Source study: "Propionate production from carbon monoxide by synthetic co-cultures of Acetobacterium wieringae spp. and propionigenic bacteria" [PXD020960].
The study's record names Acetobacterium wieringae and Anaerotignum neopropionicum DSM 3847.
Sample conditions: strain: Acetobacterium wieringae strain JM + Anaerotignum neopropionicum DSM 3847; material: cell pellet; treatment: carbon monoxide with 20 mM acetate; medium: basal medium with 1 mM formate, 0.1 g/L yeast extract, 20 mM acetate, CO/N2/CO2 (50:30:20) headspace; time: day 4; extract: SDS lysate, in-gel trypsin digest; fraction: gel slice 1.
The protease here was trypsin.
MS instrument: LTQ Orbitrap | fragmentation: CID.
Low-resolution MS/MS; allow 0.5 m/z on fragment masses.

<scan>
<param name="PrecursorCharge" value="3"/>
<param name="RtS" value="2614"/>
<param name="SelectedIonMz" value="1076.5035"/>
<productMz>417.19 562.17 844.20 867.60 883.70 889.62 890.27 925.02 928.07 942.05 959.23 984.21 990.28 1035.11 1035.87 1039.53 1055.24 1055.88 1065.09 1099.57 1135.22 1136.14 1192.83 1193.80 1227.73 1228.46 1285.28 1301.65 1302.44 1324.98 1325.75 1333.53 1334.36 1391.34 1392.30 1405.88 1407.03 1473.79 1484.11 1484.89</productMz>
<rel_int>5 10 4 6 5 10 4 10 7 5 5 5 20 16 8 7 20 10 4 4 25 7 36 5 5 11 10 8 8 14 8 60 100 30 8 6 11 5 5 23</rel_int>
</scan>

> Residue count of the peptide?
A total of 29 residues.

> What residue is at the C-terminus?
Lysine, i.e. K.

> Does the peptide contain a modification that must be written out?
Yes. To be listed: oxidation on M17.

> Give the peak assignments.
417.19  y4
1099.57  y10
1227.73  y11
1473.79  y13
867.60  y15^2+
925.02  y16^2+
1035.11  y18^2+
1135.22  y20^2+
1192.83  y21^2+
1228.46  y22^2+
1285.28  y23^2+
1333.53  y24^2+
889.62  y24^3+
1391.34  y25^2+
928.07  y25^3+
1484.11  y27^2+
990.28  y27^3+
562.17  b5
844.20  b8
959.23  b9
1065.09  b19^2+
1055.88  b19-H2O^2+
1324.98  y24-H2O^2+ or y24-NH3^2+

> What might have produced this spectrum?
LFGEDPNADLSGYDFLM(ox)VQDTHLTDAAQK, 99%

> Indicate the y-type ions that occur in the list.
y4, y10, y11, y13, y15, y16, y18, y20, y21, y22, y23, y24, y25 and y27.

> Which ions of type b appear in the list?
b5, b8, b9 and b19.

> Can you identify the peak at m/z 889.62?
Ion: y24^3+. m/z: 889.62. Corresponds to the last 24 residues (PNADLSGYDFLMVQDTHLTDAAQK), charge 3+.

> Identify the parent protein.
FAD-dependent oxidoreductase (LNN31_11330, A0ABY6HCT5, Acetobacterium wieringae), residues 1017 to 1045 (shared; other genes: 2).